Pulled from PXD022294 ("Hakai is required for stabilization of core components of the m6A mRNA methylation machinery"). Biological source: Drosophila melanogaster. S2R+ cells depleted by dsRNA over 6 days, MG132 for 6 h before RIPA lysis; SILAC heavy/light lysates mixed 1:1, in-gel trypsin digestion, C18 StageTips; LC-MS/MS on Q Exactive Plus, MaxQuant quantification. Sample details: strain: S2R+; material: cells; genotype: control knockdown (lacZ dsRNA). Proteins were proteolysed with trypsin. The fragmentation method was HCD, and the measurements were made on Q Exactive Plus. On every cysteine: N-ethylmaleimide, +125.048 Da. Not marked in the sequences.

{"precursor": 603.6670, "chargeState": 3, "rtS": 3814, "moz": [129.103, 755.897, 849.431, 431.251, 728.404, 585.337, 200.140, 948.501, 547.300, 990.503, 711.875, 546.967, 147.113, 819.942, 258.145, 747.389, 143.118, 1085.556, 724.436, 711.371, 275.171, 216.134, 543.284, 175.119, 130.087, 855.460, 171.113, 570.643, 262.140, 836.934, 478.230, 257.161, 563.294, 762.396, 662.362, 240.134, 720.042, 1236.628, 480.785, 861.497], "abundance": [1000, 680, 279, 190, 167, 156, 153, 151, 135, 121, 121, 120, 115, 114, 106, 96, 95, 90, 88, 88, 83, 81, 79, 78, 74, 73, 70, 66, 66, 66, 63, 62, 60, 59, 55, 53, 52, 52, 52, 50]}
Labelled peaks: 129.103 = y1-H2O, 130.087 = y1-NH3, 143.118 = a2, 147.113 = y1, 171.113 = b2, 200.140 = int. AK, 257.161 = y2-H2O, 258.145 = y2-NH3, 275.171 = y2, 431.251 = b8²⁺, 480.785 = b9²⁺, 543.284 = y10²⁺, 546.967 = y15³⁺, 547.300 = y15³⁺+i, 563.294 = int. PNTIH, 570.643 = y16³⁺, 662.362 = int. PNTIHV, 711.371 = b14²⁺, 711.875 = b14²⁺+i, 724.436 = b7, 747.389 = y14-NH3²⁺, 755.897 = y14²⁺, 762.396 = y7, 819.942 = y15²⁺, 849.431 = y8, 855.460 = y16²⁺, 861.497 = b8, 948.501 = y9, 1085.556 = y10
Proposed peptide: VAKPNTIHVSSSEAIQK
Estimated probability: 99%
Not ruled out: nothing close
Modifications: none
Chemical formula: C78H133N23O26
Precursor error: -0.0 ppm
Matched intensity: 82%
Bonds covered: 10 of 16
From protein: Smallminded, isoform A (smid, Q9VS62)
Location: 176-192
Residues whose order the peaks leave open: P4-I7, S11-A14